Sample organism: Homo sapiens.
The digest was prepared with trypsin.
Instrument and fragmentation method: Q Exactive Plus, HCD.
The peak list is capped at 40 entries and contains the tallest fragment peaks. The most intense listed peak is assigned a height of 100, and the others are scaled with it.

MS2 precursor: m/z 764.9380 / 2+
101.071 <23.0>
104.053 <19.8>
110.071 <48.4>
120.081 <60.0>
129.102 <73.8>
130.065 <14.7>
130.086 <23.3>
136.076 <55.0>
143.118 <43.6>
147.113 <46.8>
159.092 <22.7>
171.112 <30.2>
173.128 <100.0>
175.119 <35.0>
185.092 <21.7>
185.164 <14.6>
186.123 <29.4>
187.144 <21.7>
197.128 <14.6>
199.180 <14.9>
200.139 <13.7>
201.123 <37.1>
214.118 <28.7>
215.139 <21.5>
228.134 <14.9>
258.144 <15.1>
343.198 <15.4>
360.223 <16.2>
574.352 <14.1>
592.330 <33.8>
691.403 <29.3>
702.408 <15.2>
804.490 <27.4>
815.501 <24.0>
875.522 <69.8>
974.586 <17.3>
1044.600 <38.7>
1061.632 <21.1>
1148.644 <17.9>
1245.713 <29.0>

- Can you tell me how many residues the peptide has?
  It has 14 residues.

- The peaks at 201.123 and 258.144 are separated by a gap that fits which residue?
  The observed gap, 57.021, agrees with the residue mass of glycine (G), 57.021.

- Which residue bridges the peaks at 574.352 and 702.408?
  The separation is 128.056, consistent with glutamine (Q) at residue mass 128.059.

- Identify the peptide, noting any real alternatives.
  SIGNLTQLQTLNVK
Probability: 0.99

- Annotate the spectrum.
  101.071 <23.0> imm. Q
104.053 <19.8> unassigned
110.071 <48.4> unassigned
120.081 <60.0> unassigned
129.102 <73.8> y1-H2O
130.065 <14.7> unassigned
130.086 <23.3> y1-NH3
136.076 <55.0> unassigned
143.118 <43.6> unassigned
147.113 <46.8> y1
159.092 <22.7> unassigned
171.112 <30.2> unassigned
173.128 <100.0> a2
175.119 <35.0> unassigned
185.092 <21.7> unassigned
185.164 <14.6> unassigned
186.123 <29.4> unassigned
187.144 <21.7> unassigned
197.128 <14.6> unassigned
199.180 <14.9> unassigned
200.139 <13.7> unassigned
201.123 <37.1> b2
214.118 <28.7> unassigned
215.139 <21.5> unassigned
228.134 <14.9> unassigned
258.144 <15.1> b3
343.198 <15.4> y3-NH3
360.223 <16.2> y3
574.352 <14.1> y5
592.330 <33.8> unassigned
691.403 <29.3> unassigned
702.408 <15.2> y6
804.490 <27.4> unassigned
815.501 <24.0> y7
875.522 <69.8> unassigned
974.586 <17.3> unassigned
1044.600 <38.7> y9
1061.632 <21.1> unassigned
1148.644 <17.9> unassigned
1245.713 <29.0> unassigned

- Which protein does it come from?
  E3 ubiquitin-protein ligase LRSAM1 (LRSAM1, Q6UWE0), residues 122 to 135.